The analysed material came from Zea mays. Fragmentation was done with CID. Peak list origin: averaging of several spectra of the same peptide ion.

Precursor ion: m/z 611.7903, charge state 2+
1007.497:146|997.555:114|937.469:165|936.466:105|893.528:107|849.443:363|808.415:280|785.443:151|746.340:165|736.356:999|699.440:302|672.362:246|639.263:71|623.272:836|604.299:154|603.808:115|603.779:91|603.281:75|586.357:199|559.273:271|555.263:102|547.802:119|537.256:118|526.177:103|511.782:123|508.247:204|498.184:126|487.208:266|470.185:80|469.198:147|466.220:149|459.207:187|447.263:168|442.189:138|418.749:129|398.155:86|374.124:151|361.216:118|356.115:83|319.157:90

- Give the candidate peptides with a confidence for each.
  DGSNLIDM[Oxidation]SVR, near certain, 99%

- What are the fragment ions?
  361.216: y3, 508.247: y4, 623.272: y5, 736.356: y6, 849.443: y7, 374.124: b4, 487.208: b5, 559.273: y5-CH4SO, 672.362: y6-CH4SO, 785.443: y7-CH4SO, 356.115: b4-H2O, 469.198: b5-H2O, 470.185: b5-NH3, 459.207: a5